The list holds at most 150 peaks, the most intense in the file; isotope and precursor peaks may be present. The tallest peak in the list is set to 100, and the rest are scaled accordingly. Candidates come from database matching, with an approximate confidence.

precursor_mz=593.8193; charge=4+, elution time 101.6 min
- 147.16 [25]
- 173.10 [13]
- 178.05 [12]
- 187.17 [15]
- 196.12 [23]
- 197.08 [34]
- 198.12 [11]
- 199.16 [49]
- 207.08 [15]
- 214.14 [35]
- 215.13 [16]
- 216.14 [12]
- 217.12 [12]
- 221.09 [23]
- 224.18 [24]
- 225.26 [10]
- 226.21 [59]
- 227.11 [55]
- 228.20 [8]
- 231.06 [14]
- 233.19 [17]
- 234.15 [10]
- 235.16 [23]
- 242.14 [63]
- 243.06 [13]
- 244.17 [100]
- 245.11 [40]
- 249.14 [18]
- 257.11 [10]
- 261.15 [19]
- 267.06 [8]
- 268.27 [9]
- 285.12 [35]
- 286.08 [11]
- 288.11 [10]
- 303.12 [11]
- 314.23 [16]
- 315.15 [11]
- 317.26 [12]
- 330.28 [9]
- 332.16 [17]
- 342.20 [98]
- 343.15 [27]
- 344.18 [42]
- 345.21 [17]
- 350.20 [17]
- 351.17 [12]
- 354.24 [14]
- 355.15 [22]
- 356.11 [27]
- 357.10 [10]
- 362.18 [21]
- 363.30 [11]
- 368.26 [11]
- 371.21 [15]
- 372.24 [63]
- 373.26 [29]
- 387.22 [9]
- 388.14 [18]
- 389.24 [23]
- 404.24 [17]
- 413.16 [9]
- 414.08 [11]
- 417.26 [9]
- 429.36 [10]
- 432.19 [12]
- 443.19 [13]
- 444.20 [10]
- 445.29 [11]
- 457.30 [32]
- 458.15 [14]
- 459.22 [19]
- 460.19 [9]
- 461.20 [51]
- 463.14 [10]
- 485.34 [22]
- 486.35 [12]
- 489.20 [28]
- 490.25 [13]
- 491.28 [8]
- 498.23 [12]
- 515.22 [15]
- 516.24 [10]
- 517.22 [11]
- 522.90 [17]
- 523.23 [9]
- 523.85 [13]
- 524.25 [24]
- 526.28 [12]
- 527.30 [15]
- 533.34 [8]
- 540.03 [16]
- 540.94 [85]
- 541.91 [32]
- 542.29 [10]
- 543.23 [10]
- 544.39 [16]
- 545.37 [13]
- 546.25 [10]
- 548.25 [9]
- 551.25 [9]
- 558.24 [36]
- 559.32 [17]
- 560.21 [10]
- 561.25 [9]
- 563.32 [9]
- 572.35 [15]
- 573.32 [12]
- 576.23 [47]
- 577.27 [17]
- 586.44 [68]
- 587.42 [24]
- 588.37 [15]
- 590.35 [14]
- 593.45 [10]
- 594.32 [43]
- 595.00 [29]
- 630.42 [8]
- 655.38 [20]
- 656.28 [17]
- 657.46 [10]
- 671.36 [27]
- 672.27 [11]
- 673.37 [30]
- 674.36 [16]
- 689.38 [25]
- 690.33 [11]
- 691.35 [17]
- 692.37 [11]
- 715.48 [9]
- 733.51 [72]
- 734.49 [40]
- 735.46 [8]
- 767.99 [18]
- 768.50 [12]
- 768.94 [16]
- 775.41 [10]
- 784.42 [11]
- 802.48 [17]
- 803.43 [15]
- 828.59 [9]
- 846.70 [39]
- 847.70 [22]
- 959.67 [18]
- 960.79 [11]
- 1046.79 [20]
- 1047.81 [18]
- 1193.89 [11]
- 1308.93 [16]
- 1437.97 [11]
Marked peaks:
m/z 147.16: y(1)
m/z 244.17: y(2)
m/z 372.24: y(3)
m/z 485.34: y(4)
m/z 586.44: y(5)
m/z 733.51: y(6)
m/z 846.70: y(7)
m/z 959.67: y(8)
m/z 1046.79: y(9)
m/z 767.99: y(13)^2
m/z 242.14: b(2)
m/z 389.24: b(3)
m/z 533.34: b(5)
m/z 590.35: b(6)
m/z 691.35: b(7)
m/z 226.21: y(2)-H2O
m/z 354.24: y(3)-H2O
m/z 715.48: y(6)-H2O
m/z 828.59: y(7)-H2O
m/z 224.18: b(2)-H2O
m/z 371.21: b(3)-H2O
m/z 459.22: b(4)-NH3
m/z 572.35: b(6)-H2O
m/z 673.37: b(7)-H2O
m/z 214.14: a(2)
m/z 587.42: y(5) M+1
m/z 734.49: y(6) M+1
m/z 847.70: y(7) M+1
m/z 960.79: y(8) M+1
Top candidate: QLFSGGTFPEDFSILFTIKPK
Conf.: 99%
Competing matches: -
Mods: none; Chemical formula: C114H170N24O31; Calculated mass: 2371.2464 Da; Mass error: +0.7 ppm; Matched intensity: 29%; Cleavages seen: 15 of 20; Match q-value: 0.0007; Observed mass: 2371.248 Da; Order not fixed by the main ion series: Q1-L2, S4-G5, P9-F12

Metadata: The peptides come from proteins digested with trypsin. These are HCD spectra. Fragment m/z values are accurate only to about 0.5.